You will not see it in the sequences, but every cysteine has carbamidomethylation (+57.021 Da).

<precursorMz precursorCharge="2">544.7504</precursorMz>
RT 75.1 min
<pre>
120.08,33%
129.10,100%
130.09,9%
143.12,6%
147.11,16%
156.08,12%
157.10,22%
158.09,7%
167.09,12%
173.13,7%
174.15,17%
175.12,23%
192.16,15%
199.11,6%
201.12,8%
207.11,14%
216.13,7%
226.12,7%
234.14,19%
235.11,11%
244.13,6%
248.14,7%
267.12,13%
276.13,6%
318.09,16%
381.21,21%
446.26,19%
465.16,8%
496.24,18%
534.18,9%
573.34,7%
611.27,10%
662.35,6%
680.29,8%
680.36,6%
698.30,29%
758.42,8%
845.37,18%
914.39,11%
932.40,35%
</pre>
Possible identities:
1. [Carbamyl]-ISFSDDFSK: 99%
Chemical formula: C48H69N11O18
Precursor mass error: +3.7 ppm
Bonds covered: 8 of 8
Neutral mass: 1087.486 Da
Identified fragments: 129.10 [a(1)] | 932.40 [y(8)] | 120.08 [immonium F] | 698.30 [y(6)] | 157.10 [b(1)] | 381.21 [y(3)] | 234.14 [y(2)] | 845.37 [y(7)] | 496.24 [y(4)] | 318.09 [int. SDD] | 147.11 [y(1)] | 207.11 [int. SF-CO] | 914.39 [y(8)-H2O] | 235.11 [int. SF] | 611.27 [y(5)] | 130.09 [y(1)-NH3] | 680.29 [y(6)-H2O] | 465.16 [int. FSDD] | 226.12 [b(2)-H2O] | 216.13 [a(2)] | 244.13 [b(2)]

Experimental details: The sample was taken from Homo sapiens. Experimental condition: clinical group: histologically normal; time: fetal; material: brain; extract: basic reversed-phase peptide fractionation; method: basic reversed-phase fractionation, LTQ Orbitrap Elite; fraction: 13. The peptides result from digestion with trypsin. Ion dissociation was performed by HCD.